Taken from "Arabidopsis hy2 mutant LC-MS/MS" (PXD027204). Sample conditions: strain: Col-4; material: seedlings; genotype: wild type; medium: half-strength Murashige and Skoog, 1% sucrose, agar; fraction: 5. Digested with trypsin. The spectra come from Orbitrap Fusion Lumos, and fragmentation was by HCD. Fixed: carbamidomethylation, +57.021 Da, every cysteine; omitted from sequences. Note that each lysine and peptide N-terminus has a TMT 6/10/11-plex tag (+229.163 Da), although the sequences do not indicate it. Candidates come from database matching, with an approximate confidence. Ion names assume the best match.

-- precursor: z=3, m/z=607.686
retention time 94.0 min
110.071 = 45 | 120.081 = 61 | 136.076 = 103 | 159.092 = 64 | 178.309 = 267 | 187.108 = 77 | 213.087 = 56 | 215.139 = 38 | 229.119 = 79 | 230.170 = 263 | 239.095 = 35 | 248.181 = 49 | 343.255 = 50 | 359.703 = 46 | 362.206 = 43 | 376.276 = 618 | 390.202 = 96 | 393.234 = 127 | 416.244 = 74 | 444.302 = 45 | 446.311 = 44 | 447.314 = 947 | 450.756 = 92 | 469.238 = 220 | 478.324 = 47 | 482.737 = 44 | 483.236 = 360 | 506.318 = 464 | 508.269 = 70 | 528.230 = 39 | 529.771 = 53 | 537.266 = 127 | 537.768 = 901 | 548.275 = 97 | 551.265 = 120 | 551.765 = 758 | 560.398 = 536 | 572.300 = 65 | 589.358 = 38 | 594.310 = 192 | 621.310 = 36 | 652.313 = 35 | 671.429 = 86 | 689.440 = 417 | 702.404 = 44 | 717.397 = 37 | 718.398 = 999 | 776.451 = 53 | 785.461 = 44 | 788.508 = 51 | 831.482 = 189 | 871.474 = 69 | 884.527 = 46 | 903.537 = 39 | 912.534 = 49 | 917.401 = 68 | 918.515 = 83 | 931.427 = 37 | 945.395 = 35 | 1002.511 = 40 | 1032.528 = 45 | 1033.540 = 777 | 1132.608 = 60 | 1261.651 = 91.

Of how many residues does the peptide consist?
12 amino acid residues.

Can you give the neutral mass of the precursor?
1820.036 Da, i.e. (m/z − 1.00728) × 3.

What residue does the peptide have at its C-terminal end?
That is lysine (K).

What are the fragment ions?
m/z 136.076: Imm-Y
m/z 213.087: PD internal
m/z 229.119: DL internal
m/z 230.170: whole tag
m/z 376.276: y1
m/z 393.234: b1
m/z 447.314: y2
m/z 478.324: a2
m/z 506.318: b2
m/z 528.230: PDLSD internal
m/z 560.398: y3
m/z 671.429: y4-H2O
m/z 689.440: y4
m/z 718.398: b4
m/z 788.508: y5
m/z 831.482: b5
m/z 903.537: y6
m/z 918.515: b6
m/z 1033.540: b7
m/z 1132.608: b8
m/z 1261.651: b9

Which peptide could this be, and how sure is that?
YLPDLSDVELAK
Match confidence: 0.99

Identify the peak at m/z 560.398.
The annotation at m/z 560.398 is y3, which stands for the last 3 residues (LAK), charge 1+.

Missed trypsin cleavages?
Zero.

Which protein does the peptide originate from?
Ribulose bisphosphate carboxylase small subunit 2B, chloroplastic (RBCS-2B, P10797), residues 72 to 83; number of other genes with the same peptide: 3.